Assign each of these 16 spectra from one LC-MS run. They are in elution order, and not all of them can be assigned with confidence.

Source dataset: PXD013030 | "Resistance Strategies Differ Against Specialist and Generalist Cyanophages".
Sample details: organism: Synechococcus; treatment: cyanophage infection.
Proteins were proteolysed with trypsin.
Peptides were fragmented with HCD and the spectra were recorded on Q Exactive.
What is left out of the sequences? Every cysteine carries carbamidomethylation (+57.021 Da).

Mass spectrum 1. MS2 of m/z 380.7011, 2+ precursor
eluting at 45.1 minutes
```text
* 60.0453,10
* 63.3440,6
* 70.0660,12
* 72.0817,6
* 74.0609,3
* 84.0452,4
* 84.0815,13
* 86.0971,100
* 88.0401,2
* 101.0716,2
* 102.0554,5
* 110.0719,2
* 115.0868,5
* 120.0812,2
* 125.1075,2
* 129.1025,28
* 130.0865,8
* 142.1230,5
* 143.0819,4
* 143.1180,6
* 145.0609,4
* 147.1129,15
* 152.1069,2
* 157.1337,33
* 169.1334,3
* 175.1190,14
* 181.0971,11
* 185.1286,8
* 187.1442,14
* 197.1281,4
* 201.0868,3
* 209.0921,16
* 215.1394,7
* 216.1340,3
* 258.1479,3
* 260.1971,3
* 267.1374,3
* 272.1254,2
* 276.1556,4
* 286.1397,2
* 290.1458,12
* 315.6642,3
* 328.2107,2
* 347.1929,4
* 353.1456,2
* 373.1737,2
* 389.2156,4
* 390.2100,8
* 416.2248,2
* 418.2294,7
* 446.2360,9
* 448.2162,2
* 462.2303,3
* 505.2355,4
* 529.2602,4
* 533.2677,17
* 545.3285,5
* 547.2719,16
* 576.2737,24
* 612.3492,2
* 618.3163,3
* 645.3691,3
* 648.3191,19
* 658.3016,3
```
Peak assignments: {"175.1190": "y1 +R", "390.2100": "y3 +QS", "505.2355": "y4 +D", "576.2737": "y5 +A", "185.1286": "b2 +AI", "157.1337": "a2", "60.0453": "imm(S)", "84.0452": "imm(Q-NH3)", "86.0971": "imm(L/I)", "88.0401": "imm(D)", "101.0716": "imm(Q)"}
Potential peptides:
  AIADQSR	about even

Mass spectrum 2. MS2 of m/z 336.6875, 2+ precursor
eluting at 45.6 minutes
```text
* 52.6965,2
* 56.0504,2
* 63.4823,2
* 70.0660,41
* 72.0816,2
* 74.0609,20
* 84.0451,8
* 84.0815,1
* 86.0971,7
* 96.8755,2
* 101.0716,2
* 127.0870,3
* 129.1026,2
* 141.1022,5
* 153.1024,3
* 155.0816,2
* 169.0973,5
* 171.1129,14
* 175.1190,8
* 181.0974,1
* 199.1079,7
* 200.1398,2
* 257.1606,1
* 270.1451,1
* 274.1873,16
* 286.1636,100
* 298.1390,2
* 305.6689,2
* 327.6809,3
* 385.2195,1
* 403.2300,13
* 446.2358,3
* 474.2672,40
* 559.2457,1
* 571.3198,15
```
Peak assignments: no ion series assigned
Potential peptides: no reliable match

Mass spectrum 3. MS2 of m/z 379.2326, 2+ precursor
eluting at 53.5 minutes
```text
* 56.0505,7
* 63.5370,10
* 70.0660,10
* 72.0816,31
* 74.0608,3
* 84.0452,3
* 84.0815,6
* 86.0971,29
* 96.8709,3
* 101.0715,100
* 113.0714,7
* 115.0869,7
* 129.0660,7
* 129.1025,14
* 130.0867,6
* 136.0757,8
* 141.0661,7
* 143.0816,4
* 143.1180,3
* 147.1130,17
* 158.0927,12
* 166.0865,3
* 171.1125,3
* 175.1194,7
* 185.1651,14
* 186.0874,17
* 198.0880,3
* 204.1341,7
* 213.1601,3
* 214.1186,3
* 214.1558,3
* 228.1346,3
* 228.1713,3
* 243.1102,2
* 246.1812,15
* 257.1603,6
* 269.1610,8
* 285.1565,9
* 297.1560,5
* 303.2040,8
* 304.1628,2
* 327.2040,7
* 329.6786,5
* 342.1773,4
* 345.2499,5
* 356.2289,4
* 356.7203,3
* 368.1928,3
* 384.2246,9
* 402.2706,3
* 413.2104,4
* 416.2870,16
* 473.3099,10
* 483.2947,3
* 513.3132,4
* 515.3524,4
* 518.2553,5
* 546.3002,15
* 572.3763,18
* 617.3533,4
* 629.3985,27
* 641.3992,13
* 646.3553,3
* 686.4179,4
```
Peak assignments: no ion series assigned
Potential peptides: none found

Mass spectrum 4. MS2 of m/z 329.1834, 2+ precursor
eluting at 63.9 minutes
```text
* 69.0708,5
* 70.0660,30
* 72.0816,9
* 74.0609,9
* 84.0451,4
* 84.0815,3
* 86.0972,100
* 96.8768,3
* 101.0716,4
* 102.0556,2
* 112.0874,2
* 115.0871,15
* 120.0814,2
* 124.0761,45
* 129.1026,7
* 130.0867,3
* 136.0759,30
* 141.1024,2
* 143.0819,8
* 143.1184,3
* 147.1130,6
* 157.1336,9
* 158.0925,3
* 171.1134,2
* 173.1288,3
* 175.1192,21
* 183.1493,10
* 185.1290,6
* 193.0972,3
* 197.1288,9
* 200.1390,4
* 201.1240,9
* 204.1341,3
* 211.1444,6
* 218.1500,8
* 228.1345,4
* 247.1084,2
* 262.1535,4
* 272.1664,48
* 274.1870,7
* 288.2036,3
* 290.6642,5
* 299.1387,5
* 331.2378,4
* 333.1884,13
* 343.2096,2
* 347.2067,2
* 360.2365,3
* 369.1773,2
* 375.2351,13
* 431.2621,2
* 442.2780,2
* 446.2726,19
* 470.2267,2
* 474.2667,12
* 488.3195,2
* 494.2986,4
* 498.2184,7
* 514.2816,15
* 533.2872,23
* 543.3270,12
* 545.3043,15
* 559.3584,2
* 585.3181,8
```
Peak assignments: no ion series assigned
Potential peptides: unknown

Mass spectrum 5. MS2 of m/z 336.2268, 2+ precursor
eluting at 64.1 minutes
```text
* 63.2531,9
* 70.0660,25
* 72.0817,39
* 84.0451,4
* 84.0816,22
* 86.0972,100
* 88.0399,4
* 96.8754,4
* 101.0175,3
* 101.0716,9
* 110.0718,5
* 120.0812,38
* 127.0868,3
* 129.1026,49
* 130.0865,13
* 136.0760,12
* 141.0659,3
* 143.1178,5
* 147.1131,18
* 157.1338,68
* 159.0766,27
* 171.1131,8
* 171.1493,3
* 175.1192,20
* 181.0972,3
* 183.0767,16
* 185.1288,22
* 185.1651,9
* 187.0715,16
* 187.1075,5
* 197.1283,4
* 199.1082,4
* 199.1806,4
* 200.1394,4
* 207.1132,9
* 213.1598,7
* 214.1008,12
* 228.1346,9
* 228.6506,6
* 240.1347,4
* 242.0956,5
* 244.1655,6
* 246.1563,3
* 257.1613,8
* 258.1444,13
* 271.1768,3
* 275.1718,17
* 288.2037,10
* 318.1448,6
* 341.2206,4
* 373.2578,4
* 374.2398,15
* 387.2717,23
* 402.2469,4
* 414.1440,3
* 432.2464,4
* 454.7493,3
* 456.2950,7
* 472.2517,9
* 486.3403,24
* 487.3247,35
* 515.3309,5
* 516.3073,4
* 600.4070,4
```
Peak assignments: no ion series assigned
Potential peptides: no reliable match

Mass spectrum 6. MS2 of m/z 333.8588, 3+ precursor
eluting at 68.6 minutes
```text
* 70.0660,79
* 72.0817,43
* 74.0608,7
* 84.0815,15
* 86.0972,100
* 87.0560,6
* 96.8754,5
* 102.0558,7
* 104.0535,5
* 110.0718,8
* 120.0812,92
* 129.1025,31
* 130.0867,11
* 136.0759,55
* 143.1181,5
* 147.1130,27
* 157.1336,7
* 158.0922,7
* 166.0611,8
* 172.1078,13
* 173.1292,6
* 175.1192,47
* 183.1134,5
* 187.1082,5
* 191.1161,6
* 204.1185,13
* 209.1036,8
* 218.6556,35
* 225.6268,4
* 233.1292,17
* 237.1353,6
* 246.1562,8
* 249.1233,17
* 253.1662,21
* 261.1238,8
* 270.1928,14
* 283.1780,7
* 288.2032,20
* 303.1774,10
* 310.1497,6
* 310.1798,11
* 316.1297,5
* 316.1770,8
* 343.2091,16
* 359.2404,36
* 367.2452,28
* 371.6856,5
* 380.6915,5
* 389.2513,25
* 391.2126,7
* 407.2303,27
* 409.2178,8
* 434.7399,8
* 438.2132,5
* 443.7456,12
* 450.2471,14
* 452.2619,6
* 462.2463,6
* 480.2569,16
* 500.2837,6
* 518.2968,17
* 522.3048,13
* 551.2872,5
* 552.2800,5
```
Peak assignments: no ion series assigned
Potential peptides: no peptide assigned

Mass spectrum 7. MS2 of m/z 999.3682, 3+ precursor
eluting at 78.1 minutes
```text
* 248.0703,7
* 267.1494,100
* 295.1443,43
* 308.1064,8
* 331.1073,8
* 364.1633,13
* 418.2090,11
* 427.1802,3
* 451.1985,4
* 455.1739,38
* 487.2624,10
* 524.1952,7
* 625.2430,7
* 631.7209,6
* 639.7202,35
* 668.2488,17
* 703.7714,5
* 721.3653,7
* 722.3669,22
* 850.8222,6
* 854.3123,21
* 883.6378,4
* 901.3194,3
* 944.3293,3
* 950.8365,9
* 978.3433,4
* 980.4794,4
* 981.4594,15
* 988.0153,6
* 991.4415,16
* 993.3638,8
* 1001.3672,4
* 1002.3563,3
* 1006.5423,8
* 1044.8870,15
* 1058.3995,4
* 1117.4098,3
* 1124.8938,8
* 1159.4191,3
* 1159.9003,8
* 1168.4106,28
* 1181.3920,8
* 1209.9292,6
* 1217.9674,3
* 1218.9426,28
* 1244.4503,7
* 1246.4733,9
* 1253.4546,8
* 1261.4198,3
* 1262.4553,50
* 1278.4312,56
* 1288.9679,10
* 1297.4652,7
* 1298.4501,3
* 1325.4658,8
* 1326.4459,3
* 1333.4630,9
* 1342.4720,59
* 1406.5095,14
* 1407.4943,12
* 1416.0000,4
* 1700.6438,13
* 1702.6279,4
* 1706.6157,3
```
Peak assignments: no ion series assigned
Potential peptides: unassigned

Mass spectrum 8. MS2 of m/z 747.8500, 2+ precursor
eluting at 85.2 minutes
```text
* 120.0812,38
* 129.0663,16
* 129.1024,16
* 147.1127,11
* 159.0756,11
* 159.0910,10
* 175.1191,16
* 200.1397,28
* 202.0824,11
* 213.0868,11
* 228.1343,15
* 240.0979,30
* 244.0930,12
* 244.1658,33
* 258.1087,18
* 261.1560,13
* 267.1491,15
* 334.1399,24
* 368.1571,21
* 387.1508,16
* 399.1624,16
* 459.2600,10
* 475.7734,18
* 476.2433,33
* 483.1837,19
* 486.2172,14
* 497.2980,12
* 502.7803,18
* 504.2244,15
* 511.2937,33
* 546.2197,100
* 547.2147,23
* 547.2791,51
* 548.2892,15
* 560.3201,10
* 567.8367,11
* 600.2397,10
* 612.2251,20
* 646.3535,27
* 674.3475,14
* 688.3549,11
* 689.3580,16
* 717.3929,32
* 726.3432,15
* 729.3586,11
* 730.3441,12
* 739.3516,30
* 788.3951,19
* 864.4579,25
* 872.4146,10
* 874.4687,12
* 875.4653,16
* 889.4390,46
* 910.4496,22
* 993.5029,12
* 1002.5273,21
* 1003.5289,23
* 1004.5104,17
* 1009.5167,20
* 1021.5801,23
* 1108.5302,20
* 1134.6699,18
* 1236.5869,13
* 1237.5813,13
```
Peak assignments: no ion series assigned
Potential peptides: no confident match

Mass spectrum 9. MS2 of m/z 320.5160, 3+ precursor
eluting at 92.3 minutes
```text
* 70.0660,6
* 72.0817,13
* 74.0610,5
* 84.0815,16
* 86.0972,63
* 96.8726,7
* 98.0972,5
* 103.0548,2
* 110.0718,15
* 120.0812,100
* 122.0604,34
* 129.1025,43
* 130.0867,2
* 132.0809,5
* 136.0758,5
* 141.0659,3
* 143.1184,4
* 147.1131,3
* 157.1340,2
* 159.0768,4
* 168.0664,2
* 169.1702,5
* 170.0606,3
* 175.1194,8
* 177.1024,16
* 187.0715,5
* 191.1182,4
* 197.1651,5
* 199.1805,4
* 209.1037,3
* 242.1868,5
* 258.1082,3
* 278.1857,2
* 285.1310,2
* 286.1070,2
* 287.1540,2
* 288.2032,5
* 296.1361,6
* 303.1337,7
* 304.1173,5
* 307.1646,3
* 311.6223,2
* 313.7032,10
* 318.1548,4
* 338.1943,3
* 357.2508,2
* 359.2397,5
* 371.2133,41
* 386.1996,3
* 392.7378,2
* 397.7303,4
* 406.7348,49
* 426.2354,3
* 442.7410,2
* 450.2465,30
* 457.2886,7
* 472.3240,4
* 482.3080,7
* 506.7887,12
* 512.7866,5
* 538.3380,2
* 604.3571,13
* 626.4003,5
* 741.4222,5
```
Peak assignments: no ion series assigned
Potential peptides: no reliable match

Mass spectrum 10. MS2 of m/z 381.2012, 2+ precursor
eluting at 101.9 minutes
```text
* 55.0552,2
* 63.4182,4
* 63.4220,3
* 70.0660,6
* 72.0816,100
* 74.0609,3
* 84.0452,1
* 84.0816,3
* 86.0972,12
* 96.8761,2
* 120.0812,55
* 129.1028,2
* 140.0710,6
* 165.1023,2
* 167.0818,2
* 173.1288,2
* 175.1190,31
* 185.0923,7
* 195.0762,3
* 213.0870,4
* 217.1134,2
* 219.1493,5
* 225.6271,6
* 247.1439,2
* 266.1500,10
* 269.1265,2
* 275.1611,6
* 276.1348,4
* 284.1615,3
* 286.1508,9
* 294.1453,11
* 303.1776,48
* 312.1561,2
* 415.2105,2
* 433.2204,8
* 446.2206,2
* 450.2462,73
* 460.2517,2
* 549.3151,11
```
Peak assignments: no ion series assigned
Potential peptides: unidentified

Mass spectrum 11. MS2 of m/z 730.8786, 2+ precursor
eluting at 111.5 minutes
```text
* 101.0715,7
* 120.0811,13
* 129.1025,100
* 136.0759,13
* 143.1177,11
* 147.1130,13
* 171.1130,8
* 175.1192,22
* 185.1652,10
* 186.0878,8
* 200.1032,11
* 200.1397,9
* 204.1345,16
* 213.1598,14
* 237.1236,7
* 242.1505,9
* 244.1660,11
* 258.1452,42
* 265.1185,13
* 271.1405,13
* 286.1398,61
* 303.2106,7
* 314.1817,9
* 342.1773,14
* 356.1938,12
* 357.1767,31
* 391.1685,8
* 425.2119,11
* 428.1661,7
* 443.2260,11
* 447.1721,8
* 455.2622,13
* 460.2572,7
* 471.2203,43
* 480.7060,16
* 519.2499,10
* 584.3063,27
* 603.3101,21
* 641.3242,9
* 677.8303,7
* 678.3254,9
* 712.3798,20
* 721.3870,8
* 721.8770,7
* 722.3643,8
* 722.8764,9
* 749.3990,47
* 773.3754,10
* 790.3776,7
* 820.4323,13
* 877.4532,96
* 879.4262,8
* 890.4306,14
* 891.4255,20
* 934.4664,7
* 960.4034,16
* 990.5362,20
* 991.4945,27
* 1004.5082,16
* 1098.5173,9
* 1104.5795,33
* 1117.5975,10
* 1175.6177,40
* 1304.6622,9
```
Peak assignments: no ion series assigned
Potential peptides: unassigned

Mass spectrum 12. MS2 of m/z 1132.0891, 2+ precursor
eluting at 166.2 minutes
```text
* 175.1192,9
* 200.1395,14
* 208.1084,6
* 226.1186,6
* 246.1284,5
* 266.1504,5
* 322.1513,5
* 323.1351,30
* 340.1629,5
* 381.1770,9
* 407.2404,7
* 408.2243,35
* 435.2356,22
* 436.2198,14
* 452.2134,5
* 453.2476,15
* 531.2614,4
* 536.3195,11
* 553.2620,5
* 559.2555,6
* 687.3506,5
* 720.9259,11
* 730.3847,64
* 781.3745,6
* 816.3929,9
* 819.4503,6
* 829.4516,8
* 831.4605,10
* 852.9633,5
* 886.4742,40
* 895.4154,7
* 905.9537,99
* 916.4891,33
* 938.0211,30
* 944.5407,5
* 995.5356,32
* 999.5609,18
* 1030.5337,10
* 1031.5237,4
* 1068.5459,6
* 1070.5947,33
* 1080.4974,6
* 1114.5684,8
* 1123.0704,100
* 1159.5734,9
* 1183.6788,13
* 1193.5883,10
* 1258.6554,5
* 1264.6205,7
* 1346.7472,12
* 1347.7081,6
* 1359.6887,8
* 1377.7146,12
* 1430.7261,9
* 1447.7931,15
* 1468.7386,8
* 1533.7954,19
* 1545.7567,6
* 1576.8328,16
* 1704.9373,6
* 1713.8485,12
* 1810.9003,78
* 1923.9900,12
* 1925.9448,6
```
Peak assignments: no ion series assigned
Potential peptides: not identified

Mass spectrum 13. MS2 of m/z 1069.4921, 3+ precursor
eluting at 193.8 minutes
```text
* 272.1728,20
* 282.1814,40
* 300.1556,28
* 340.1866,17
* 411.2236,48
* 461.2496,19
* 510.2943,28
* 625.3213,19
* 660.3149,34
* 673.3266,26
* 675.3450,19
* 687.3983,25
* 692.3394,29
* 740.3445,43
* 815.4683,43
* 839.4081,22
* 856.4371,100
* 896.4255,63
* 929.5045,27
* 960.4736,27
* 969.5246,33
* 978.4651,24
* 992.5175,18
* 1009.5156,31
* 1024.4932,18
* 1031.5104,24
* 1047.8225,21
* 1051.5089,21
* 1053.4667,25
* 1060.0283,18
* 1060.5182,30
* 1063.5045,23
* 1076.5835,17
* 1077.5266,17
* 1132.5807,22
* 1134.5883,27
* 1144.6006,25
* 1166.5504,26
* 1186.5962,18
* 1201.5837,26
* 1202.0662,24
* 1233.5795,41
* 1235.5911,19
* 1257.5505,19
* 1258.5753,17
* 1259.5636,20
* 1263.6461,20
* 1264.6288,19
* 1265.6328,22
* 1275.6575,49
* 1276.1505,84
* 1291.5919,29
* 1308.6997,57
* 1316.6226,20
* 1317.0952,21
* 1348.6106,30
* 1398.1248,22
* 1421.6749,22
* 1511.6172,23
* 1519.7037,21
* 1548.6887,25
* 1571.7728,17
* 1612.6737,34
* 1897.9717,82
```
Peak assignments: no ion series assigned
Potential peptides: unidentified

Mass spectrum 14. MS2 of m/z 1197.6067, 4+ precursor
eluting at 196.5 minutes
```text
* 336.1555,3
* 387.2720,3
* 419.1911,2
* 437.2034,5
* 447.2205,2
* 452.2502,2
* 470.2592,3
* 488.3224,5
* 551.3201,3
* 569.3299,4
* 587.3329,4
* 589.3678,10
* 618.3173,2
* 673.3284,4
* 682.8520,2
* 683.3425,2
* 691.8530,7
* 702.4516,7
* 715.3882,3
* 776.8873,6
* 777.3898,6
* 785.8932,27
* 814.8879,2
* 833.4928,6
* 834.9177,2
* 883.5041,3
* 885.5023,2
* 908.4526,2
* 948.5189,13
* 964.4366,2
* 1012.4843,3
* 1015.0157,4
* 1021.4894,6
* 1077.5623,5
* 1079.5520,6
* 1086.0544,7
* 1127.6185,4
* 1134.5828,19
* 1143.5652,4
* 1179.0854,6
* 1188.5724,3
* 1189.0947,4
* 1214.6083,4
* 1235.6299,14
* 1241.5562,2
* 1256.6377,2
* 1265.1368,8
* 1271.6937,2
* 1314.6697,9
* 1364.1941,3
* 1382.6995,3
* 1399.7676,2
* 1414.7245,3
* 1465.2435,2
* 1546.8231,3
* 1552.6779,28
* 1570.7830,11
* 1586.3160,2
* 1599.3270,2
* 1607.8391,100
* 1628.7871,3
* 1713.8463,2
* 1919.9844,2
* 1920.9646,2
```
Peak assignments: no ion series assigned
Potential peptides: unknown

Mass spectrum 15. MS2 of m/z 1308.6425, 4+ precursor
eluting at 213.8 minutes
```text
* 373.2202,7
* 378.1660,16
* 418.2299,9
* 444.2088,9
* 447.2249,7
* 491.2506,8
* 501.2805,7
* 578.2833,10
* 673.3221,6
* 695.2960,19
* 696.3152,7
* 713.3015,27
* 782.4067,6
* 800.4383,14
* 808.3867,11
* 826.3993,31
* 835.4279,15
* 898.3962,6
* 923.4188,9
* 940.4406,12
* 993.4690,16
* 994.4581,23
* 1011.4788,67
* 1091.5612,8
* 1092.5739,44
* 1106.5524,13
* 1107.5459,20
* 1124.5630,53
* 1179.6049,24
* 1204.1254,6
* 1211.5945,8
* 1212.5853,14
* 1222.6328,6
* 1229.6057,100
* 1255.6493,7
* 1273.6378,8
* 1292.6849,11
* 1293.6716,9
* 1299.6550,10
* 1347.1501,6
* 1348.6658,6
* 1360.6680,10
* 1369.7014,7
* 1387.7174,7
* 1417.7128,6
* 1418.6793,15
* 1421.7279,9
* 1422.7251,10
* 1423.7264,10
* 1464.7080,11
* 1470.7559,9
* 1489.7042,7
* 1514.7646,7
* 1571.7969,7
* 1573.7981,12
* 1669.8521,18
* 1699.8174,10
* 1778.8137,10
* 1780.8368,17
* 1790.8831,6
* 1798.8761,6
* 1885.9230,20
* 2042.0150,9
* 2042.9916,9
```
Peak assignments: no ion series assigned
Potential peptides: unassigned

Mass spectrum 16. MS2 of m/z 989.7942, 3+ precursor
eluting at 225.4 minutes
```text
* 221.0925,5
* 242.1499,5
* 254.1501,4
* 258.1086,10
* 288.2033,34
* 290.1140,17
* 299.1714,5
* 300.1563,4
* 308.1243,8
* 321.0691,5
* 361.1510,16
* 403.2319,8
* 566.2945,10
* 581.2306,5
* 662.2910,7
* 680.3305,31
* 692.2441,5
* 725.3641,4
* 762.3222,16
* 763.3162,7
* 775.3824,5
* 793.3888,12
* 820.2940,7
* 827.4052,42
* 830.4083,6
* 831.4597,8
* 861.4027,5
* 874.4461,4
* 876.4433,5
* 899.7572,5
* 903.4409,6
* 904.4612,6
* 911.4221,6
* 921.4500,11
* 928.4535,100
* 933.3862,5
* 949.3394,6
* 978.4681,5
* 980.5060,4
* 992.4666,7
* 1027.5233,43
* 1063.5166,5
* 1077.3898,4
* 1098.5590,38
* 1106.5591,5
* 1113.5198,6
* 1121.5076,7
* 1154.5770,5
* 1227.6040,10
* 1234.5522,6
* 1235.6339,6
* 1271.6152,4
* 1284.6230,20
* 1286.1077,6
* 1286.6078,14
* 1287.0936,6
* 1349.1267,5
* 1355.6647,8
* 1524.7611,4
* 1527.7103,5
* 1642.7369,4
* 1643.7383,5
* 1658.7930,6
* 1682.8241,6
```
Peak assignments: no ion series assigned
Potential peptides: none found